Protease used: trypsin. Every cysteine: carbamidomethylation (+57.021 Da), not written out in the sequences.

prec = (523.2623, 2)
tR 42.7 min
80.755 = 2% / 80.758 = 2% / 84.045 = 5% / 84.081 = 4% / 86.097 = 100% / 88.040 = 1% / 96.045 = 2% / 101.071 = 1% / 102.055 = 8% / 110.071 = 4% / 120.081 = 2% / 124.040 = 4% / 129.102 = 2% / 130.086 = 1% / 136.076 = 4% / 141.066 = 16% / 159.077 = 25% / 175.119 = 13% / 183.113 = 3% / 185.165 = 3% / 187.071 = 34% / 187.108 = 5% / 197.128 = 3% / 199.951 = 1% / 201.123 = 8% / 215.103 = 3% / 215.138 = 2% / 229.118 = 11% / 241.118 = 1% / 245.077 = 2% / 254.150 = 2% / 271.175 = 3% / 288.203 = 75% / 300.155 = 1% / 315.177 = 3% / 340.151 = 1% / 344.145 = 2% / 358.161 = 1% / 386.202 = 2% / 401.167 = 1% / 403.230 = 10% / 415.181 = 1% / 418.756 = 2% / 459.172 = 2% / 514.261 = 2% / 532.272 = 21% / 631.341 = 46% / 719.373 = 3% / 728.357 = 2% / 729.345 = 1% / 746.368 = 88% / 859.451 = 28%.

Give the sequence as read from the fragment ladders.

The neutral mass is 1044.510 Da for the 2+ precursor at m/z 523.2623.

y series | from C-terminus | start H2O + H+ (19.018):
y1 175.119: +156.101 = R
y2 288.203: +113.084 = L/I
y3 403.230: +115.027 = D
y4 532.272: +129.042 = E
y5 631.341: +99.069 = V
y6 746.368: +115.027 = D
y7 859.451: +113.083 = L/I
Remainder from the last y ion to MH+: 186.07 = tentatively W, or A + D, or E + G, order unknown

Reading from the N-terminal end, the b series starts at a proton (1.007):
b(n) 187.071: +186.064 = tentatively W, or A + D, or E + G, order unknown
b(n) 300.155: +113.084 = L/I
b(n) 415.181: +115.026 = D

Sequence with mass gaps: [186.064]LDVEDLR. Each L may be isoleucine.

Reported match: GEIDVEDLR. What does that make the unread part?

186.064 Da is GE, whose residues add up to 186.064.
The whole peptide comes to 1044.509 Da, against 1044.510 measured.

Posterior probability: 99%
Peak identities: imm. E-H2O = 84.045, imm. L/I = 86.097, imm. D = 88.040, imm. E = 102.055, a2 = 159.077, y1 = 175.119, b2 = 187.071, DV-CO internal = 187.108, ID-CO internal = 201.123, DV internal = 215.103, ID internal = 229.118, ED internal = 245.077, y2-NH3 = 271.175, y2 = 288.203, b3 = 300.155, EID-H2O internal = 340.151, DVE internal = 344.145, EID internal = 358.161, y3-NH3 = 386.202, y3 = 403.230, b4 = 415.181, DVED internal = 459.172, y4-H2O = 514.261, y4 = 532.272, y5 = 631.341, y6-H2O = 728.357, y6-NH3 = 729.345, y6 = 746.368, y7 = 859.451